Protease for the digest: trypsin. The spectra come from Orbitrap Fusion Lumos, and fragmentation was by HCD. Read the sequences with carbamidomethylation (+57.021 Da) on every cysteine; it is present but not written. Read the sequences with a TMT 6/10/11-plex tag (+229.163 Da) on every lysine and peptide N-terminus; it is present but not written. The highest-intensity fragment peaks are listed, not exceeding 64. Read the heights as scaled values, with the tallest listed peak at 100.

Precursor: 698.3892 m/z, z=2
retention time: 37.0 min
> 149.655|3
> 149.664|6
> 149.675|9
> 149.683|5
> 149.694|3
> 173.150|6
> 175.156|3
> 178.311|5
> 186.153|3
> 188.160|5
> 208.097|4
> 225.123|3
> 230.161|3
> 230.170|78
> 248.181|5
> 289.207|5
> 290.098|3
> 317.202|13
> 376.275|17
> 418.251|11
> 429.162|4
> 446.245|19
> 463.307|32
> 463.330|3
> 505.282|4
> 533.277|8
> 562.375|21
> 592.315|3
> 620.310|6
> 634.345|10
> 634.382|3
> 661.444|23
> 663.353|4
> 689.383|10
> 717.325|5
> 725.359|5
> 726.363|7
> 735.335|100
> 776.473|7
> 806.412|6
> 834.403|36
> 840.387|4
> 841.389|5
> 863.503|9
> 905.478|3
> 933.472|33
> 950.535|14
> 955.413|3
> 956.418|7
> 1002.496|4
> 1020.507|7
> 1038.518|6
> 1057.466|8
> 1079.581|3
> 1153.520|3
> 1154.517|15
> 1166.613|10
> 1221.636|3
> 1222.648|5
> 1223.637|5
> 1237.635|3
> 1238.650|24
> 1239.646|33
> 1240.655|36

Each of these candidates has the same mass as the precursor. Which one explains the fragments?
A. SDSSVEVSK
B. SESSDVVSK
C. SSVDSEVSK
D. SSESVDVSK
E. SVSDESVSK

Chosen: B (SESSDVVSK). Matched ions (b and y): 8 for A, 16 for B, 8 for C, 12 for D and 8 for E.

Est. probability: 99%
Peak identities: y1 (376.275) | y2 (463.307) | y3 (562.375) | y4 (661.444) | y5 (776.473) | y6 (863.503) | y7 (950.535) | y8 (1079.581) | b1 (317.202) | b2 (446.245) | b3 (533.277) | b4 (620.310) | b5 (735.335) | b6 (834.403) | b7 (933.472) | b8 (1020.507) | b5-H2O (717.325) | b8-H2O (1002.496) | a1 (289.207) | a2 (418.251) | a3 (505.282) | a4 (592.315) | a6 (806.412) | a7 (905.478) | prec-H2O^2 (689.383) | int(SSD) (290.098) | cleaved tag (230.170)